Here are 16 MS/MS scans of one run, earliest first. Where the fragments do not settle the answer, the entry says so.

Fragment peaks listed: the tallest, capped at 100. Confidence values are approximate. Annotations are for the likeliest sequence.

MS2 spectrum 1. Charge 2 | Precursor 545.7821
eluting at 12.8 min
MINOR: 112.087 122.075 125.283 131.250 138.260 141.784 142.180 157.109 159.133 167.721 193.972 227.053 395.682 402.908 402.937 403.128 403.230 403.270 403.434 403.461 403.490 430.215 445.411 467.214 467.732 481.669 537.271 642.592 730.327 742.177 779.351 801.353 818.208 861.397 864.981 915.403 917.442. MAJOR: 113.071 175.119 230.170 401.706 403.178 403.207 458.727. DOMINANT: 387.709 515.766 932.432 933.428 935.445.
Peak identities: none
Proposed peptide: not identified
Neutral mass: 1089.550 Da

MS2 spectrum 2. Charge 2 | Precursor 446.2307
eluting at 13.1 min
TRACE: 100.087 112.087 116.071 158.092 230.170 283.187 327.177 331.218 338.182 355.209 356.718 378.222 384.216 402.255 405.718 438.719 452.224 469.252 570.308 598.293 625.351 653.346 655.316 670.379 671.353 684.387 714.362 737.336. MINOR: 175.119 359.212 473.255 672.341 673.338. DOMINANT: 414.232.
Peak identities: none
Proposed peptide: not identified
Neutral mass: 890.447 Da

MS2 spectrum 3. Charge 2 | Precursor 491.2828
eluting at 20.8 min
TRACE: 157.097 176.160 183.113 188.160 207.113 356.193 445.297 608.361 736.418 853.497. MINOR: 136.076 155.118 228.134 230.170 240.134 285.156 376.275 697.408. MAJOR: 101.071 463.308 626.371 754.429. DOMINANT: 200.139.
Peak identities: none
Proposed peptide: no confident match
Neutral mass: 980.551 Da

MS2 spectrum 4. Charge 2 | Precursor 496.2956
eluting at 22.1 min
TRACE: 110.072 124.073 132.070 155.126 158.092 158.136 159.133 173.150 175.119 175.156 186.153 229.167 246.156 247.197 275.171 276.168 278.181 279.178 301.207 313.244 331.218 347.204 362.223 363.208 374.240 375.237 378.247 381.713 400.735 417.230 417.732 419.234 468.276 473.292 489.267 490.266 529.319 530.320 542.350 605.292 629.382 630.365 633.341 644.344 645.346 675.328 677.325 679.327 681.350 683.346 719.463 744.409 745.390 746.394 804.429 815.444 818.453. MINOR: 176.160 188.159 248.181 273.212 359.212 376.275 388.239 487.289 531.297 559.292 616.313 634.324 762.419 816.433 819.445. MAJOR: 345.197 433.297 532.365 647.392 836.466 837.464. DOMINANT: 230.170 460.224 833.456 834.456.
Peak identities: none
Proposed peptide: unknown
Neutral mass: 990.577 Da

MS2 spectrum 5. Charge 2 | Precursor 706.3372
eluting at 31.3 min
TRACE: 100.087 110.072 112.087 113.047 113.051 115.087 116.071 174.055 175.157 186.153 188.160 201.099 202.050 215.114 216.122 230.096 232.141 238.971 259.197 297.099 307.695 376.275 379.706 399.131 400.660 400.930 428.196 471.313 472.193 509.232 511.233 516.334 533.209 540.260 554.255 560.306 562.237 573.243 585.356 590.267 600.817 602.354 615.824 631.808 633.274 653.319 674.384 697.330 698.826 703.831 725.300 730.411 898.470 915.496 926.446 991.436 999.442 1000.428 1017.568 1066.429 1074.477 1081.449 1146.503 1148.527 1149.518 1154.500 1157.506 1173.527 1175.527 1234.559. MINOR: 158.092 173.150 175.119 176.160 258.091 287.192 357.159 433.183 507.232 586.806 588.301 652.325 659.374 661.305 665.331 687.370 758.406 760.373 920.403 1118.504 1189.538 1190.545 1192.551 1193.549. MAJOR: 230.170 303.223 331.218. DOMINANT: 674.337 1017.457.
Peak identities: none
Proposed peptide: no peptide assigned
Neutral mass: 1410.660 Da

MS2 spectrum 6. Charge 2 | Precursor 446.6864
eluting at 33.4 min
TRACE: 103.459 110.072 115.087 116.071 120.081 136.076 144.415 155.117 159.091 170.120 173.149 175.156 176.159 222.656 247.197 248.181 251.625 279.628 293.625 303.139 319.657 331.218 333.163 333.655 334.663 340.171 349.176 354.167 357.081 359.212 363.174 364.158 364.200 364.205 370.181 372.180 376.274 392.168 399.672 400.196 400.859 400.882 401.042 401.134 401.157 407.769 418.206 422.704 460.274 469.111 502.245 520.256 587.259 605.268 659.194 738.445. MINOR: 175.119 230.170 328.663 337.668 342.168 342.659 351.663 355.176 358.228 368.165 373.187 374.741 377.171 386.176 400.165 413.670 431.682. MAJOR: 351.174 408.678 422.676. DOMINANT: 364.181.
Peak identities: none
Proposed peptide: not identified
Neutral mass: 891.358 Da

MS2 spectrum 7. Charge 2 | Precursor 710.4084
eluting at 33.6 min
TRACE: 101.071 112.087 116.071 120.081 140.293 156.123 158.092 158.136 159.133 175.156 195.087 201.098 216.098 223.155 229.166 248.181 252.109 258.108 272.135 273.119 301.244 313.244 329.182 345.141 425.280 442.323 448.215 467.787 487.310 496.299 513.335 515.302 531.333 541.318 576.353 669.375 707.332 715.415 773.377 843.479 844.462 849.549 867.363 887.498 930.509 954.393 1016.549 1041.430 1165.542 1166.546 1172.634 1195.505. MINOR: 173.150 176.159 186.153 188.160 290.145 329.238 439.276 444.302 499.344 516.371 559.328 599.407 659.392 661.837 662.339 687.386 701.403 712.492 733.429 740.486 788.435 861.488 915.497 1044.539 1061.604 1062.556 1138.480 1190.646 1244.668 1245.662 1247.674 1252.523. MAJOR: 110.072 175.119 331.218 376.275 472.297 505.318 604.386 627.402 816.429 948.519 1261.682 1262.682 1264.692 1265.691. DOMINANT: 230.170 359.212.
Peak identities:
- y1 +K[TMT6plex], 376.28
- y2 +E, 505.32
- y3 +V, 604.39
- y4 +E, 733.43
- y5 +Q, 861.49
- y6 +S, 948.52
- y7 +L, 1061.60
- b1 +[TMT6plex]-E, 359.21
- b2 +L, 472.30
- b3 +S, 559.33
- b4 +Q, 687.39
- b5 +E, 816.43
- b6 +V, 915.50
- b7 +E, 1044.54
- y2-H2O, 487.31
- y4-H2O, 715.42
- y5-H2O, 843.48
- y5-NH3, 844.46
- y6-H2O, 930.51
- b3-H2O, 541.32
- b4-H2O, 669.38
- a1, 331.22
- a2, 444.30
- a3, 531.33
- a4, 659.39
- a5, 788.44
- a6, 887.50
- a7, 1016.55
- prec-H2O++, 701.40
- int. SQ, 216.10
- int. QE, 258.11
- int. LSQ, 329.18
- int. SQE, 345.14
- Q immonium, 101.07
- intact tag, 230.17
Proposed peptide: [TMT6plex]-ELSQEVEK[TMT6plex] [secure, 98%]
Mods: a TMT 6/10/11-plex tag on the N-terminus and a TMT 6/10/11-plex tag on K8
Precursor mass error: -0.0 ppm
Explained intensity: 53%
Protein match: Filamin A interacting protein 1-like (Filip1l, D4A900)
Location: 625-632
Neutral mass: 1418.802 Da

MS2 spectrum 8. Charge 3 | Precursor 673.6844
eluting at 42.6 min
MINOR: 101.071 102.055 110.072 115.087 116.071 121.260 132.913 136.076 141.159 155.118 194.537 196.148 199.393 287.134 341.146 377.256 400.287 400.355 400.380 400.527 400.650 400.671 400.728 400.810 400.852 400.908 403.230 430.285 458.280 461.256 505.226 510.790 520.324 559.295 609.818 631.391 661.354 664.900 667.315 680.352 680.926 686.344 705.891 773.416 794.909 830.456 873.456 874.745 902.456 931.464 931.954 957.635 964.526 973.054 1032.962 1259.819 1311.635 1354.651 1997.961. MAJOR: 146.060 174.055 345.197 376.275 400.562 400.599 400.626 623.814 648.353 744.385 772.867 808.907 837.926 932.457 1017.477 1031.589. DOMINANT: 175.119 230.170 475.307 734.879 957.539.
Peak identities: none
Proposed peptide: none found
Neutral mass: 2018.031 Da

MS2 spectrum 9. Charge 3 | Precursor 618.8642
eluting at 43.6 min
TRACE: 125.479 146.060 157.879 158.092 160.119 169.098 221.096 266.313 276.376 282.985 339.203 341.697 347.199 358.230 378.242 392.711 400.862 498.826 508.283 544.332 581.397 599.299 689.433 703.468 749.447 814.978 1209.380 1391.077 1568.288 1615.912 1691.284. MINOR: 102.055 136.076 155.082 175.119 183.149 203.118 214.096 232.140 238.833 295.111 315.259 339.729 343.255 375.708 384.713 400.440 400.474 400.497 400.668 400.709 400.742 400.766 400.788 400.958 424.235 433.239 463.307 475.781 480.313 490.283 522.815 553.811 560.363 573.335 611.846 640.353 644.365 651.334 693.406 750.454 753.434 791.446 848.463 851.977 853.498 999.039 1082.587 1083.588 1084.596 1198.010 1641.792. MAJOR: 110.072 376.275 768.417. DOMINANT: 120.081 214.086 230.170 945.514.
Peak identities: none
Proposed peptide: none found
Neutral mass: 1853.571 Da

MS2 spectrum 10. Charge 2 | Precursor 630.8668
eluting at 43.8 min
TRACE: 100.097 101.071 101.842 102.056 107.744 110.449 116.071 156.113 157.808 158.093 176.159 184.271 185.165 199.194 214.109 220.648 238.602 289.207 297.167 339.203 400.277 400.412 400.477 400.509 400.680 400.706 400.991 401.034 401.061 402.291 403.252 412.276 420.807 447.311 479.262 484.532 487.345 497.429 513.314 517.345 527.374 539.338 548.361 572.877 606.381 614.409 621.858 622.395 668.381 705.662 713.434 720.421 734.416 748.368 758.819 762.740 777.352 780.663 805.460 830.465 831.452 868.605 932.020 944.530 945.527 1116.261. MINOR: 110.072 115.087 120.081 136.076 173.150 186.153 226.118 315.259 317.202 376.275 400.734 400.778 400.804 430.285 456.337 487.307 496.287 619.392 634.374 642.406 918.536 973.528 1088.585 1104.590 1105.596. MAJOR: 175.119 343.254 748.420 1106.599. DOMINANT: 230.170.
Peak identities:
- y1 +R, 175.12
- y4 +PQI, 513.31
- y7 +GFN, 831.45
- y8 +L, 944.53
- b1 +[TMT6plex]-S, 317.20
- b2 +L, 430.29
- b3 +G, 487.31
- b4 +F, 634.37
- b5 +N, 748.42
- b7 +PQ, 973.53
- y1-NH3, 158.09
- y4-NH3, 496.29
- b2-H2O, 412.28
- a1, 289.21
- a2, 402.29
- a4, 606.38
- a5, 720.42
- prec-H2O++, 621.86
- int. PQI, 339.20
- Q immonium, 101.07
- F immonium, 120.08
- intact tag, 230.17
- y8 isotope, 945.53
Proposed peptide: [TMT6plex]-SLGFNPQIR [probable, 90%]
Mods: a TMT 6/10/11-plex tag on the N-terminus
Precursor mass error: +0.1 ppm
Explained intensity: 39%
Protein match: Crystallin beta-gamma domain containing 1 (Crybg1, D3ZD79)
Location: 1887-1895
Neutral mass: 1259.719 Da

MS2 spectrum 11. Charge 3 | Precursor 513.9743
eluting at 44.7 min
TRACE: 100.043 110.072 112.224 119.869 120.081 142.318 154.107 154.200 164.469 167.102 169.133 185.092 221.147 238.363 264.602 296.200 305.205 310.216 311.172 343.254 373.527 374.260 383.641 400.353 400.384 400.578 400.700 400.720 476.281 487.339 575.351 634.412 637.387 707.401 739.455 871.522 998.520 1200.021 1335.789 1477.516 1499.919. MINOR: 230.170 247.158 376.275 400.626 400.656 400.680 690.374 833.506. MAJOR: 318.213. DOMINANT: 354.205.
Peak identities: none
Proposed peptide: unknown
Neutral mass: 1538.901 Da

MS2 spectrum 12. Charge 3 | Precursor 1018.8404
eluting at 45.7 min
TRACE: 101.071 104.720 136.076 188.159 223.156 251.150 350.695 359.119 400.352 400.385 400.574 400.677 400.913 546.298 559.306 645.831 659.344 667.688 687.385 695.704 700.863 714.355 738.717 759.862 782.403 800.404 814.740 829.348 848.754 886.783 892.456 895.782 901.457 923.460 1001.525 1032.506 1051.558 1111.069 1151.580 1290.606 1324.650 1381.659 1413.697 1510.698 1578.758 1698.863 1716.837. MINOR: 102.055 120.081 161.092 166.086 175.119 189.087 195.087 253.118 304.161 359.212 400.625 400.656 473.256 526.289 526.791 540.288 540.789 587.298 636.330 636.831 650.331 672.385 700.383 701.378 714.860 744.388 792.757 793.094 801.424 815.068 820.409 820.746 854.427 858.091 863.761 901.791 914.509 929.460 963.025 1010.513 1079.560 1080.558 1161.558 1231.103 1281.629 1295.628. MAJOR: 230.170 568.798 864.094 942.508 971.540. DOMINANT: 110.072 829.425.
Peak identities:
- y1 +F, 166.09
- y2 +S, 253.12
- b1 +[TMT6plex]-E, 359.21
- b2 +N, 473.26
- b3 +N, 587.30
- b4 +L, 700.38
- b5 +E, 829.43
- b6 +L, 942.51
- b7 +H, 1079.56
- b7++, 540.29
- b8++ +G, 568.80
- b9++ +Y, 650.33
- b10++ +Q, 714.36
- a3, 559.31
- a4, 672.39
- a6, 914.51
- int. TS-CO, 161.09
- int. TS, 189.09
- int. HG, 195.09
- int. LH-CO, 223.16
- int. LH, 251.15
- int. END, 359.12
- Q immonium, 101.07
- E immonium, 102.06
- H immonium, 110.07
- F immonium, 120.08
- Y immonium, 136.08
- intact tag, 230.17
- b7 isotope, 1080.56
Proposed peptide: [TMT6plex]-ENNLELHGYQTNK[TMT6plex]TENDELTSF [secure, 99%]
Mods: a TMT 6/10/11-plex tag on the N-terminus and a TMT 6/10/11-plex tag on K13
Precursor mass error: +0.3 ppm
Explained intensity: 52%
Protein match: Stefin A2-like 3 (Stfa2l3, A0ABK0L0K2)
Location: 82-103
Neutral mass: 3053.499 Da

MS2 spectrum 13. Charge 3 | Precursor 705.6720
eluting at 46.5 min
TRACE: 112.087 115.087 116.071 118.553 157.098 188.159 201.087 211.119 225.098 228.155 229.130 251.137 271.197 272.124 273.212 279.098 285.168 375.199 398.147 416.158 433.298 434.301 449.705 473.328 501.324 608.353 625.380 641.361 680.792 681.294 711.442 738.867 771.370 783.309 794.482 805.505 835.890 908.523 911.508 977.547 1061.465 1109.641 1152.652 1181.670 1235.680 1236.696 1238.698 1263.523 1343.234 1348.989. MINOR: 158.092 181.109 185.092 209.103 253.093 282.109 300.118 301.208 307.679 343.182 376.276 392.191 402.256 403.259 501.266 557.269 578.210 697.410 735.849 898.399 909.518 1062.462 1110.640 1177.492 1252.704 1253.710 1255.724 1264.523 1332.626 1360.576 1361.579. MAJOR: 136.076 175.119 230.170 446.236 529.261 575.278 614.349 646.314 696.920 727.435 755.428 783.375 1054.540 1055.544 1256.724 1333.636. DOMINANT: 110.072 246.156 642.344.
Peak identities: none
Proposed peptide: none found
Neutral mass: 2113.994 Da

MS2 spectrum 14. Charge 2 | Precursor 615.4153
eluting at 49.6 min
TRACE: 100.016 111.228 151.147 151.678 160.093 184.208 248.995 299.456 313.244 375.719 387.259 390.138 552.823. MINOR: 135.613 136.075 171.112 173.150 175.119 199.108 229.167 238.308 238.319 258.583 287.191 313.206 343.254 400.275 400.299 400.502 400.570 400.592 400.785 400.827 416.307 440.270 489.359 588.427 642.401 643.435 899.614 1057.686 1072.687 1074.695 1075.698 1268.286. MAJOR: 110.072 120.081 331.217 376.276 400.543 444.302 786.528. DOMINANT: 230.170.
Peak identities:
- y1 +K[TMT6plex], 376.28
- y2 +L, 489.36
- y3 +V, 588.43
- y5 +PT, 786.53
- y6 +L, 899.61
- b1 +[TMT6plex]-T, 331.22
- b2 +L, 444.30
- b4 +PT, 642.40
- a2, 416.31
- intact tag, 230.17
Proposed peptide: [TMT6plex]-TLPTVLK[TMT6plex] [favoured, 65%]; anything else [outside chance, 35%]
Neutral mass: 1228.816 Da

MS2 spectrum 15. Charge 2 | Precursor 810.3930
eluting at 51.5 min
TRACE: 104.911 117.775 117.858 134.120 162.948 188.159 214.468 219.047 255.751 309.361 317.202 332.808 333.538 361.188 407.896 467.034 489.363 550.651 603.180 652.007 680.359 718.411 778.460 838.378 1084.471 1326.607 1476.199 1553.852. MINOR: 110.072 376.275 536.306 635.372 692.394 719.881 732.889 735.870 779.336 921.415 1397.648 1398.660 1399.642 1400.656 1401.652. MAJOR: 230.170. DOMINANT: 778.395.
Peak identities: none
Proposed peptide: unassigned
Neutral mass: 1618.771 Da

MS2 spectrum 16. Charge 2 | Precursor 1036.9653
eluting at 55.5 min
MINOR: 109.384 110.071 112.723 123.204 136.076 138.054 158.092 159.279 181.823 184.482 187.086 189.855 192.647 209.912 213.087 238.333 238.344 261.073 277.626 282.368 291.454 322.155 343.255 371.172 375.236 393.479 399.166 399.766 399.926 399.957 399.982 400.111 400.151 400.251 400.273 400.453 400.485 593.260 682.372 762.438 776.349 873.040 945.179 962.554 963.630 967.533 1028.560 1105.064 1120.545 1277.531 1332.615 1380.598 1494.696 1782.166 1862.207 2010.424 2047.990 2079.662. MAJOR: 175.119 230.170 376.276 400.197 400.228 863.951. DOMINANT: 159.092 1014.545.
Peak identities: none
Proposed peptide: unidentified
Neutral mass: 2071.916 Da

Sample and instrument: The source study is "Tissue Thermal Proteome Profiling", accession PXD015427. The sample under study is from Rattus norvegicus. Thermal proteome profiling is applied to tissues from animals dosed with the histone deacetylase inhibitor panobinostat, and to whole blood, to map proteome-wide thermal stability and organ-specific target and off-target engagement. Samples heated across a temperature range are multiplexed with TMT10 labels, so each run holds several temperature points. Proteolysis: trypsin. Spectra were recorded on Q Exactive using HCD fragmentation.